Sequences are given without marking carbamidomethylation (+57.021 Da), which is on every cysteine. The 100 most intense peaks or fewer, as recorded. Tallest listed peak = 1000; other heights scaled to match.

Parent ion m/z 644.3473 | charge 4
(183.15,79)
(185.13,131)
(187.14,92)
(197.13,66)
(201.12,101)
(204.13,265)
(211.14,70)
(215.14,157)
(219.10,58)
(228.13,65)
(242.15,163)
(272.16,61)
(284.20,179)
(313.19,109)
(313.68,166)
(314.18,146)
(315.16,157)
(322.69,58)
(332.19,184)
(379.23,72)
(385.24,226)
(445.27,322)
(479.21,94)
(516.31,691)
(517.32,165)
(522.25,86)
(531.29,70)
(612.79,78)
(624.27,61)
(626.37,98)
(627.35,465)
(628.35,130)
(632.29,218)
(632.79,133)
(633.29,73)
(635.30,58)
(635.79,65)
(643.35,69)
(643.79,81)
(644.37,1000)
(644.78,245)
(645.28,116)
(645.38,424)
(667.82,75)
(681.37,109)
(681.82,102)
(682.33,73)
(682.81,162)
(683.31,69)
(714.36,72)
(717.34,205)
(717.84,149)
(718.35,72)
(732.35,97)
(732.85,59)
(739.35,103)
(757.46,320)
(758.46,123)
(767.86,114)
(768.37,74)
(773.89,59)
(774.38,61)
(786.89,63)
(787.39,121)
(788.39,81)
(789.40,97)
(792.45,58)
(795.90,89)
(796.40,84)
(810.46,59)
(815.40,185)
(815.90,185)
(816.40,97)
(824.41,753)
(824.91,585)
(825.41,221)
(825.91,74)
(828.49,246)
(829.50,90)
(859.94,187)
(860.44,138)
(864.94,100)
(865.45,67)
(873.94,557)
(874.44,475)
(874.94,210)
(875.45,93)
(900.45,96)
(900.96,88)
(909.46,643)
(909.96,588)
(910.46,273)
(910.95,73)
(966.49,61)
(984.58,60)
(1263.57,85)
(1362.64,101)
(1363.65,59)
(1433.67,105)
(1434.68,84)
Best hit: GLLTPIEQHHAETYGVALQALQGK (confident, 99%)
Modified residues: none; Formula: C115H184N32O35; Calculated mass: 2573.3602 Da; Mass error: -0.0 ppm; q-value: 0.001; Residues whose order the peaks leave open: G1-L3, P5-T13, G23-K24
Peak identities: y(2)+ +GK (204.13); y(3)+ +Q (332.19); y(4)+ +L (445.27); y(5)+ +A (516.31); y(6)++ +Q (322.69); y(7)+ +L (757.46); y(7)++ (379.23); y(8)+ +A (828.49); y(10)+ +GV (984.58); b(3)+ +GLL (284.20); b(4)+ +T (385.24); b(13)++ (714.36); b(14)++ +Y (795.90); b(15)++ +G (824.41); b(16)++ +V (873.94); b(17)++ +A (909.46); y(3)-H2O+ (314.18); y(3)-NH3+ (315.16); y(6)-NH3+ (627.35); b(14)-H2O++ (786.89); b(14)-NH3++ (787.39); b(15)-H2O++ (815.40); b(16)-H2O++ (864.94); b(17)-H2O++ (900.45); int(PI-CO) (183.15); int(AL) (185.13); int(LT-CO) (187.14); int(LT-H2O) (197.13); int(PI) (211.14); int(LT) (215.14); int(GVA) (228.13); int(LQ) (242.15); int(ALQ) (313.19); y(5)+ isotope (517.32); y(6)-NH3+ isotope (628.35); y(7)+ isotope (758.46); b(14)++ isotope (796.40); b(15)-H2O++ isotope (815.90); b(15)-H2O++ 2nd isotope (816.40); b(15)++ isotope (824.91); b(15)++ 2nd isotope (825.41); b(15)++ 3rd isotope (825.91); y(8)+ isotope (829.50); b(16)++ isotope (874.44); b(16)++ 2nd isotope (874.94); b(16)++ 3rd isotope (875.45); b(17)-H2O++ isotope (900.96); b(17)++ isotope (909.96); b(17)++ 2nd isotope (910.46); b(17)++ 3rd isotope (910.95)

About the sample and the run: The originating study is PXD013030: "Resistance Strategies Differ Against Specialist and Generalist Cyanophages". Digestion was done with trypsin. MS2 spectra: HCD, acquired on Q Exactive.